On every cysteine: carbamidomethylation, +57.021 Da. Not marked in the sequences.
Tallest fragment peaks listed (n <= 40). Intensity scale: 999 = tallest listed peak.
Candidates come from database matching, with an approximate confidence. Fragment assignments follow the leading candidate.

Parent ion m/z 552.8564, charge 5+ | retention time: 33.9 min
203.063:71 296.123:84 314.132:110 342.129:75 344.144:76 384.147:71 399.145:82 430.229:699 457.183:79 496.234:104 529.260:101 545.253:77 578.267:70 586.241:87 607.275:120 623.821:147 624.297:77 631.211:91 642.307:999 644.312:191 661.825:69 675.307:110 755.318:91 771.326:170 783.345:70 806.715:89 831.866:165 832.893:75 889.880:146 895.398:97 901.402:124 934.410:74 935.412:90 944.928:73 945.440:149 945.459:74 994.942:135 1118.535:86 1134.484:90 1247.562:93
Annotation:
* 203.063 = int DS
* 296.123 = int DPT-H2O
* 314.132 = int DPT
* 342.129 = int PED
* 344.144 = b3
* 430.229 = y4
* 529.260 = int PTDSK
* 545.253 = y5
* 623.821 = y11++
* 624.297 = y6-H2O
* 642.307 = y6
* 771.326 = int PEDWDK
* 944.928 = y16++
* 1118.535 = y10
First choice: IDDPTDSKPEDWDKPEHIPDPDAK - 90%
Elemental formula: C120H178N30O45
Calculated monoisotopic mass: 2759.2562 Da
Matched intensity: 52%
Neutral mass: 2759.246 Da
Residues the ladder does not order: I1-D3, P4-K8, P9-D13, P15-I18, P21-K24

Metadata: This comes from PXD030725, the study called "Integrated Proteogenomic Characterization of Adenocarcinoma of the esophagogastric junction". The sample analysed here came from Homo sapiens. Sample conditions: material: esophagogastric junction tissue. Protein digestion was performed with trypsin. Spectra were acquired on autoflex.